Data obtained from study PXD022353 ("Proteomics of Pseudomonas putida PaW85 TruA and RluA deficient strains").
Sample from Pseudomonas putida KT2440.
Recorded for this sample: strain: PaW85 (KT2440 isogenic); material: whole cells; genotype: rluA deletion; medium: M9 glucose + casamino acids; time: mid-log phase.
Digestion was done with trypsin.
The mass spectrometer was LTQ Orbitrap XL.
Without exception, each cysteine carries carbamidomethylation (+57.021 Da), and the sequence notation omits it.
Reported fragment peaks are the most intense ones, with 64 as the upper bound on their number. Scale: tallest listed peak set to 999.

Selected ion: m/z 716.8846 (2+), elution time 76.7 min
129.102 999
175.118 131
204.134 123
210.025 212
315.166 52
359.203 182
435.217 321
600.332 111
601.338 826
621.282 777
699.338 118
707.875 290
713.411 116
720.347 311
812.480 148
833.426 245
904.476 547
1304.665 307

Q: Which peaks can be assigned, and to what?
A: 129.102 -> y(1)-H2O+, 621.282 -> y(7)+, 904.476 -> y(10)+, 435.217 -> y(5)+, 720.347 -> y(8)+, 1304.665 -> y(14)+, 707.875 -> p-H2O++, 833.426 -> y(9)+, 812.480 -> b(8)+, 204.134 -> y(2)+, 713.411 -> b(7)+, 600.332 -> b(6)+, 315.166 -> b(3)+

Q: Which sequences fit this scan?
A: KGETLALVGESGSGK
Chance of being right: 99%